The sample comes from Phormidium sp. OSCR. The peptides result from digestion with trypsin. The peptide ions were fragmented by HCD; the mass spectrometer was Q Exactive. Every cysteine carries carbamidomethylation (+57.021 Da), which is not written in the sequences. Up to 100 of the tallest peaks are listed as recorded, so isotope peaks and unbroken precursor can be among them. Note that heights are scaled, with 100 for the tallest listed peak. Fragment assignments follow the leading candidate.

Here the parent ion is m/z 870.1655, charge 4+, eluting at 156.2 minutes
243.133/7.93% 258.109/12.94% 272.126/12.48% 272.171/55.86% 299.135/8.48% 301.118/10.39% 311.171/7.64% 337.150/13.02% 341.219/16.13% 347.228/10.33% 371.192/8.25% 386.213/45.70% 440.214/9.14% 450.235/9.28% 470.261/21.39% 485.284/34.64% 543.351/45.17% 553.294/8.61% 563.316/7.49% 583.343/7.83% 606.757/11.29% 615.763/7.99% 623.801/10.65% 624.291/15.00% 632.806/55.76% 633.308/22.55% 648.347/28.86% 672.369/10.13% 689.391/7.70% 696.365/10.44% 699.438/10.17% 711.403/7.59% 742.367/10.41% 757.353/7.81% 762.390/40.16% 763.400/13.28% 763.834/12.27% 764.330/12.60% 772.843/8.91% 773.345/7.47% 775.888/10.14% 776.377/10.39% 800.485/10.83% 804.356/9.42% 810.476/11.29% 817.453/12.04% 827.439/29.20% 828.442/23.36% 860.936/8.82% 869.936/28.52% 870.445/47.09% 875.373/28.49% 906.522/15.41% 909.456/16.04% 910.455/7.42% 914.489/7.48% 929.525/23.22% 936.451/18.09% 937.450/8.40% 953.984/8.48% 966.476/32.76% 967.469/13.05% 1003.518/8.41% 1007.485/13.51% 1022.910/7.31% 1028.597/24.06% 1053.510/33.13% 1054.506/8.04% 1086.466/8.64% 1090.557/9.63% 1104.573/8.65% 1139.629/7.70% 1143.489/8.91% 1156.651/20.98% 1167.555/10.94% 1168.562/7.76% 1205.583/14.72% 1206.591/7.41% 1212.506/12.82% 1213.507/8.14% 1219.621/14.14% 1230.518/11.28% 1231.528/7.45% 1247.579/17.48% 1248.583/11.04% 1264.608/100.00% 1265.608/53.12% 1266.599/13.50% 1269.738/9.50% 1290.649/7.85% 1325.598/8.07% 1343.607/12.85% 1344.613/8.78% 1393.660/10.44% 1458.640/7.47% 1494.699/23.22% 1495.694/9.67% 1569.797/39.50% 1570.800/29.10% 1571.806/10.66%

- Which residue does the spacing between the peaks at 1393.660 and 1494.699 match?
  Difference 101.039, in line with threonine (T) (residue mass 101.048).

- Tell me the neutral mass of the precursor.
  3476.633 Da, obtained as 4 × (m/z − 1.00728).

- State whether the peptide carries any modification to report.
  No modification to report.

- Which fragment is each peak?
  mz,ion
272.171,y_2
386.213,y_3
485.284,y_4
648.347,y_5
762.390,y_6
909.456,y_7
966.476,y_8
1053.510,y_9
1167.555,y_10
1264.608,y_11
632.806,y_11²⁺
1393.660,y_12
1494.699,y_13
860.936,y_15²⁺
272.126,b_3
875.373,b_8
1086.466,b_10
1143.489,b_11
1230.518,b_12
615.763,b_12²⁺
1343.607,b_13
772.843,b_15²⁺
1247.579,y_11-NH3
623.801,y_11-H2O²⁺
624.291,y_11-NH3²⁺
1212.506,b_12-H2O
606.757,b_12-H2O²⁺
1325.598,b_13-H2O
763.834,b_15-H2O²⁺
764.330,b_15-NH3²⁺
299.135,internal PNS
311.171,internal VNP
341.219,internal GGII
633.308,y_11²⁺ iso1
763.400,y_6 iso1
773.345,b_15²⁺ iso1
910.455,y_7 iso1
1054.506,y_9 iso1
1168.562,y_10 iso1
1213.507,b_12-H2O iso1
1231.528,b_12 iso1
1248.583,y_11-NH3 iso1
1265.608,y_11 iso1
1344.613,b_13 iso1
1495.694,y_13 iso1

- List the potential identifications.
  AAEYMTHAPNGSINSVGGIITEPNSGFNYVNPR, high, 99%

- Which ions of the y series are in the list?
  y2, y3, y4, y5, y6, y7, y8, y9, y10, y11, y12, y13 and y15.

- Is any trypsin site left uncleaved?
  Zero missed sites.